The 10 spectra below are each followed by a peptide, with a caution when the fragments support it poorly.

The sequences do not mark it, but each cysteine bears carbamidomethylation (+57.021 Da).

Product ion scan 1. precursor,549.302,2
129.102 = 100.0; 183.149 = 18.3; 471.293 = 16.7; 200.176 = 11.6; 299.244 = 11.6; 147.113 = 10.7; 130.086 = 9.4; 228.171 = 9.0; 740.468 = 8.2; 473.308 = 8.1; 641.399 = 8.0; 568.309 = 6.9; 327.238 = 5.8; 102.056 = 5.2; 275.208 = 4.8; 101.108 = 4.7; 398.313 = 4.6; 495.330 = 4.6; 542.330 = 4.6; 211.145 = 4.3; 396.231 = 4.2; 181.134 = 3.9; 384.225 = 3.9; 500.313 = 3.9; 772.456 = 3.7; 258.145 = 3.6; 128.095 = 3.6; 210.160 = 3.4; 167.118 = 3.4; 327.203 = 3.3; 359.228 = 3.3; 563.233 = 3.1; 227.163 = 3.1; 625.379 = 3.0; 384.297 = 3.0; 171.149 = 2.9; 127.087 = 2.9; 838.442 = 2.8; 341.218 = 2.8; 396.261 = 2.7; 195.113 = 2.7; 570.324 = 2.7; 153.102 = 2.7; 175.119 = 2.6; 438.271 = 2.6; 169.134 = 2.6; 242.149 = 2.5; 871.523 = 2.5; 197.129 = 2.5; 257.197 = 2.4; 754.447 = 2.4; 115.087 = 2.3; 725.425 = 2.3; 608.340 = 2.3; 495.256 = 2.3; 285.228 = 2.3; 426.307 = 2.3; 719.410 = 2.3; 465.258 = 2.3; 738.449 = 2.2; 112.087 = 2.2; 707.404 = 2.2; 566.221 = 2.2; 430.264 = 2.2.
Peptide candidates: unknown

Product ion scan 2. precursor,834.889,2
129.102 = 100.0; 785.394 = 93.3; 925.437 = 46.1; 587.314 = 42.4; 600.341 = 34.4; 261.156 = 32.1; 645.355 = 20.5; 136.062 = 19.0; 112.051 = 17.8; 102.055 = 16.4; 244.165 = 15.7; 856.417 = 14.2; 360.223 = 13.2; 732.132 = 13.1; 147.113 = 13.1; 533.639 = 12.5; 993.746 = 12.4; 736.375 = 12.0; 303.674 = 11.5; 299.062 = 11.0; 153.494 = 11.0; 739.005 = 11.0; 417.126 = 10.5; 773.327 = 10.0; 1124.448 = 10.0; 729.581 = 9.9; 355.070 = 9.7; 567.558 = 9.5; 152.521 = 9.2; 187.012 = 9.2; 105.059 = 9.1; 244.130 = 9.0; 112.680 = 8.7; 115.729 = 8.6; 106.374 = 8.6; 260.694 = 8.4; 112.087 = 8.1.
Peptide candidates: unidentified

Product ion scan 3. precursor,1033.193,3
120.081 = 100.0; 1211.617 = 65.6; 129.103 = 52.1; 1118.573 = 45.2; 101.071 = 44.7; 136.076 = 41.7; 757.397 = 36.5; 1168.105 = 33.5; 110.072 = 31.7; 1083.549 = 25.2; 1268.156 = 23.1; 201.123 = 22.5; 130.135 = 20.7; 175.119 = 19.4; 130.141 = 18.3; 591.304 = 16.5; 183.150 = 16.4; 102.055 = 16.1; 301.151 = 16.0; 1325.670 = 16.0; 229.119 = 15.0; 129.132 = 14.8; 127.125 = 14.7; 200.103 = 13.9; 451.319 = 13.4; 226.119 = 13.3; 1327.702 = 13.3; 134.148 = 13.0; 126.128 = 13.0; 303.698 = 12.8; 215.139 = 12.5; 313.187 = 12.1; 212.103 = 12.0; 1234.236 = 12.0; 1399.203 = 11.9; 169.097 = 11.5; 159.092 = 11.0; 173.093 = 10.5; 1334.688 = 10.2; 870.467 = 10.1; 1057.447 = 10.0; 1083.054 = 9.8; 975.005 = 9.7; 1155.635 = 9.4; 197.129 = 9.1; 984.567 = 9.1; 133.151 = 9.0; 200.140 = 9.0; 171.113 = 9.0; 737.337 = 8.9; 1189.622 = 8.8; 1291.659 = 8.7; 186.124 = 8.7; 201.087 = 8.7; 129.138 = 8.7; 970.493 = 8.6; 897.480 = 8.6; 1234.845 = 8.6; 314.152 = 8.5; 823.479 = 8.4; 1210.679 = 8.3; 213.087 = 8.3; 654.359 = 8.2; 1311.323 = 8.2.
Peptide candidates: unidentified

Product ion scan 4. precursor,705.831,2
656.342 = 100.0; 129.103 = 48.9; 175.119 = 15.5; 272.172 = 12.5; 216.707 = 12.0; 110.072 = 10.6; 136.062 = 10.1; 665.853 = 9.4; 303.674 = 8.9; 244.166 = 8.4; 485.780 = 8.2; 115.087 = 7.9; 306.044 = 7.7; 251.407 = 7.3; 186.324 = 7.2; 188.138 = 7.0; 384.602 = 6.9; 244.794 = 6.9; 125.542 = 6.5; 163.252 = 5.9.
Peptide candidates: unidentified

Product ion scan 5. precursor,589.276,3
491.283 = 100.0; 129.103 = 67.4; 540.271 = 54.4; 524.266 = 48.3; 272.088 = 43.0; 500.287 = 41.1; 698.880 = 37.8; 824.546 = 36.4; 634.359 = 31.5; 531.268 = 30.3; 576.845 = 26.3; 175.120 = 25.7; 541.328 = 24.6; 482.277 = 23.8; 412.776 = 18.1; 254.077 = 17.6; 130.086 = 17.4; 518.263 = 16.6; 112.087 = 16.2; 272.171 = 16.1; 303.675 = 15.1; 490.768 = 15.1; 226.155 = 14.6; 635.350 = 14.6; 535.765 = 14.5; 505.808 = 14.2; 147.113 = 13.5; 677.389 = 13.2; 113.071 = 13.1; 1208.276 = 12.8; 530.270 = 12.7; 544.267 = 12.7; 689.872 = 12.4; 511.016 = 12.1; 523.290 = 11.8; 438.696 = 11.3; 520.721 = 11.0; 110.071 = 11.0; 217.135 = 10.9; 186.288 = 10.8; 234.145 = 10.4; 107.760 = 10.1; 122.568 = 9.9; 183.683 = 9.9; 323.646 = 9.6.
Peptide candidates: not identified

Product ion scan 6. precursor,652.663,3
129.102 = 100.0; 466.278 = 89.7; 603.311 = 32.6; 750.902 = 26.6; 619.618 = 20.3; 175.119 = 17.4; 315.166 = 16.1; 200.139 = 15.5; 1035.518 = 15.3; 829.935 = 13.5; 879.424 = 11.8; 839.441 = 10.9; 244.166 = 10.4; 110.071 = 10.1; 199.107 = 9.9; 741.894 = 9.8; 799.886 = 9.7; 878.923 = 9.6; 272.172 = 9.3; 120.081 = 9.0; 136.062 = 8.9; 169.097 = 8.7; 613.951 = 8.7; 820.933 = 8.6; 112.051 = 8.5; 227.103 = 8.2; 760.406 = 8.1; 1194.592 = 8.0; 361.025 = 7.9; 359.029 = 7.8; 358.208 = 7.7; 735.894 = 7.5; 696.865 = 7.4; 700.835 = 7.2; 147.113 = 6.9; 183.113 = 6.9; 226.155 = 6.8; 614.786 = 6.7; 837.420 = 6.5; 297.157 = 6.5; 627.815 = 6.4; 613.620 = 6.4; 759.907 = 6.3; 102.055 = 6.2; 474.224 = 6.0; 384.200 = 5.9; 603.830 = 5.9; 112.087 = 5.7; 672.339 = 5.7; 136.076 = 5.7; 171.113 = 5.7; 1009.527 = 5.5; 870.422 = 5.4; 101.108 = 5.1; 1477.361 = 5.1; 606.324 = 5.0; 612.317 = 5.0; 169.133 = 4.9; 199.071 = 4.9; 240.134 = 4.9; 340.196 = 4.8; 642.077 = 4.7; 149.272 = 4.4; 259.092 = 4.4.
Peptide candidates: no confident match

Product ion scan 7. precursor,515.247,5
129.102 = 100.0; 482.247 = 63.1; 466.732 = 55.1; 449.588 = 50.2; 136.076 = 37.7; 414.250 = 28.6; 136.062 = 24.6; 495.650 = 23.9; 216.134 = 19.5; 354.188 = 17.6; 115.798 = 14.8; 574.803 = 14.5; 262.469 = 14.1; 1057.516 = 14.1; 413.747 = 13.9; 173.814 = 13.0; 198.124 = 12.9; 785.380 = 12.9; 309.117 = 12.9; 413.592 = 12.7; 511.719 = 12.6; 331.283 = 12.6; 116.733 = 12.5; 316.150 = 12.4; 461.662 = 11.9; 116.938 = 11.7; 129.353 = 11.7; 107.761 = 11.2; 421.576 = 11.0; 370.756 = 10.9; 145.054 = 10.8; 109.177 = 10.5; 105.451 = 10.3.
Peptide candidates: no peptide assigned

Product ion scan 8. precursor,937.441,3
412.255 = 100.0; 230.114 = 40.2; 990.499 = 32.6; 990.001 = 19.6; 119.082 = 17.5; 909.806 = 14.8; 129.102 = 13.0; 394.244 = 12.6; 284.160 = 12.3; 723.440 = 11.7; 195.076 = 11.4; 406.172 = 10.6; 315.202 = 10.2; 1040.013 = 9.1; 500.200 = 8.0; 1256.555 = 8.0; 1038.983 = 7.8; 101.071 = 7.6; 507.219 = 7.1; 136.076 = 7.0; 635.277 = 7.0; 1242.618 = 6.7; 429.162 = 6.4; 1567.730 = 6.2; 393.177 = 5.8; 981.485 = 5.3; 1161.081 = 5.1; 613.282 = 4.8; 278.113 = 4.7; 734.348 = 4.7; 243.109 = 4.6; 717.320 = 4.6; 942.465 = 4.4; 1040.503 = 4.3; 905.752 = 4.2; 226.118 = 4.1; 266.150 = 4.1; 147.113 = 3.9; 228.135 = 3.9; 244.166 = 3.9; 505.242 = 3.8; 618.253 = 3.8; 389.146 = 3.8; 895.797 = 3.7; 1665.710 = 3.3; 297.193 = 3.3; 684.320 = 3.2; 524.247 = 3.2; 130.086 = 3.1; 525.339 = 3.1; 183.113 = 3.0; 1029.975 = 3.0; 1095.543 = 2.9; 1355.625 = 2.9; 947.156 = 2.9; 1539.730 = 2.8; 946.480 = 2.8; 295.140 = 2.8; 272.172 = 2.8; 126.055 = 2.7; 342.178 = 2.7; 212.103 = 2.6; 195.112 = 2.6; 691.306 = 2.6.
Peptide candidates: none found

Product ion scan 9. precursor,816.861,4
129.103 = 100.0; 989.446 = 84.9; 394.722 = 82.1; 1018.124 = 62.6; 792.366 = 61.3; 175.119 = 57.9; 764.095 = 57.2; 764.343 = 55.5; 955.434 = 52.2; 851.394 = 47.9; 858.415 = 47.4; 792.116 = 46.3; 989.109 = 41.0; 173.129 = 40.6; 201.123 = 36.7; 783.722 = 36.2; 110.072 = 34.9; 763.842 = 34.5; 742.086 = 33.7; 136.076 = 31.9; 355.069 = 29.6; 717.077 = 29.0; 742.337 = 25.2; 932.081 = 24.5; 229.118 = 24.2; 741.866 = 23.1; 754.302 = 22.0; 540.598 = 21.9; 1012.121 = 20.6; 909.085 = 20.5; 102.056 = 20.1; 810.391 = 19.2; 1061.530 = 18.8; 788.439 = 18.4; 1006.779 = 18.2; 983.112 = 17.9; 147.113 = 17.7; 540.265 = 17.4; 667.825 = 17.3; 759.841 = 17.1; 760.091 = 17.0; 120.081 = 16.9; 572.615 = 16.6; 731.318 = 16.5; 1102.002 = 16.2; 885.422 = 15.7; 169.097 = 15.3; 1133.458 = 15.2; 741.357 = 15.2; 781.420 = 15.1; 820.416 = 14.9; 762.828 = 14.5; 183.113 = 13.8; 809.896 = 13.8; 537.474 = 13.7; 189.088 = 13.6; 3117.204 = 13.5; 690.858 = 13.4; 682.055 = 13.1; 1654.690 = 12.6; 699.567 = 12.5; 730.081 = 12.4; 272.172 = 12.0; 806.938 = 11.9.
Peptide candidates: unassigned

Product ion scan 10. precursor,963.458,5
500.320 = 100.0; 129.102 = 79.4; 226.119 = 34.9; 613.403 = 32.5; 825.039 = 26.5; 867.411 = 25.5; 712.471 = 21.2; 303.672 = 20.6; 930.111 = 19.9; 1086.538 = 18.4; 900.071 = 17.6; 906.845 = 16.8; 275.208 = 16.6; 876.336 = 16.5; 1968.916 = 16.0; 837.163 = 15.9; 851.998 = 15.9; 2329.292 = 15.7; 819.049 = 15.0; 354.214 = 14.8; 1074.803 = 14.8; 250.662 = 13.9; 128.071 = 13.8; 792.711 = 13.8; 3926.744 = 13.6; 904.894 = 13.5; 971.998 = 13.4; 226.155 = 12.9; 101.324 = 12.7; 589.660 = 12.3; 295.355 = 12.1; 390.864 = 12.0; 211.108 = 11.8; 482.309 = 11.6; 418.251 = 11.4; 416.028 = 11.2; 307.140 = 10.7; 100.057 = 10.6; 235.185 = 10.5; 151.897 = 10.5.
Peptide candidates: no confident match

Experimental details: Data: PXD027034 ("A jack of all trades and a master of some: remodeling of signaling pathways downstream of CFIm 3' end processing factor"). The sample was obtained from Homo sapiens. Data acquired on Q Exactive HF.